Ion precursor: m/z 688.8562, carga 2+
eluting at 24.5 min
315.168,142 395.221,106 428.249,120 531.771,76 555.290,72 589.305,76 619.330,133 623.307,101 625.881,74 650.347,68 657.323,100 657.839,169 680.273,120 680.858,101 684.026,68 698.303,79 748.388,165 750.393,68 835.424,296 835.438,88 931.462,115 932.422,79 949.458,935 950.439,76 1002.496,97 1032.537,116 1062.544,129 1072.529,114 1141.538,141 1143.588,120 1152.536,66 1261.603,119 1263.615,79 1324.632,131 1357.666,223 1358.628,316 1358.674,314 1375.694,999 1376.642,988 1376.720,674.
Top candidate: ISNINSESINASK (confidence 99%)
Molecular formula: C56H97N17O23; Calculated monoisotopic mass: 1375.6943 Da; Mass error: +2.6 ppm; Bonds covered: 7 of 12; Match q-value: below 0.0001; Source protein: Uncharacterized protein (D1632_14910, A0A3M7L7W7); Residues: 467-479; Taxon: Chryseobacterium nematophagum; Residues the ladder does not order: S2-N3, S8-N10, A11-K13
Peak identities:
315.168,142(b3) 395.221,106(?) 428.249,120(b4) 531.771,76(y10^2) 555.290,72(?) 589.305,76(?) 619.330,133(y6) 623.307,101(y12-H2O^2) 625.881,74(?) 650.347,68(?) 657.323,100(?) 657.839,169(?) 680.273,120(?) 680.858,101(?) 684.026,68(?) 698.303,79(?) 748.388,165(y7) 750.393,68(?) 835.424,296(y8) 835.438,88(?) 931.462,115(y9-H2O) 932.422,79(y9-NH3) 949.458,935(y9) 950.439,76(?) 1002.496,97(?) 1032.537,116(?) 1062.544,129(y10) 1072.529,114(b10) 1141.538,141(?) 1143.588,120(?) 1152.536,66(?) 1261.603,119(?) 1263.615,79(y12) 1324.632,131(?) 1357.666,223(?) 1358.628,316(?) 1358.674,314(?) 1375.694,999(?) 1376.642,988(?) 1376.720,674(?).

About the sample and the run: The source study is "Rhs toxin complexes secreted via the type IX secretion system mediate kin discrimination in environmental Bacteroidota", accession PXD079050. The sample under study is from Chryseobacterium nematophagum. Conditions of this sample: material: culture supernatant (secreted proteins); genotype: wild type; time: overnight culture; extract: TCA precipitation. Digestion of the proteins employed trypsin. MS instrument: timsTOF HT.